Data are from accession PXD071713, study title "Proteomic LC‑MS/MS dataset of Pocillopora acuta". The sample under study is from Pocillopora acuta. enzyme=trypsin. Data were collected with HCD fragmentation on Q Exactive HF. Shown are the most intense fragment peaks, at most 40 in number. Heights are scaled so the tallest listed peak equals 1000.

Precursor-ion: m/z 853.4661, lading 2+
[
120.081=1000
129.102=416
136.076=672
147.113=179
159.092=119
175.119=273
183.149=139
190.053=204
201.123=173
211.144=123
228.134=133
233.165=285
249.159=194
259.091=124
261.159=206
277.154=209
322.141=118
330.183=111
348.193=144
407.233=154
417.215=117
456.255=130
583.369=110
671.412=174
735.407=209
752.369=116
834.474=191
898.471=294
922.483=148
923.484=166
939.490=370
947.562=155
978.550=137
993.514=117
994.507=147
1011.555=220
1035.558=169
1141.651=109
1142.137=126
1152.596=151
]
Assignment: FLSAYLLYGSALM(+15.99)LK 99%
Mods: oxidation on M13
Error: +0.9 ppm
Explained intensity: 61%
Cleavages seen: 7 of 14
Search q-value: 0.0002
Observed mass: 1704.918 Da
Annotation: 147.113 y1 +K, 407.233 y3 +M(+15.99)L, 735.407 y7, 898.471 y8 +Y, 1011.555 y9 +L, 261.159 b2 +FL, 348.193 b3 +S, 129.102 y1-18, 671.412 y7-64, 834.474 y8-64, 947.562 y9-64, 330.183 b3-18, 233.165 a2, 201.123 int(LS), 249.159 int(YL-28), 277.154 int(YL), 322.141 int(SAY), 120.081 imm(F), 136.076 imm(Y)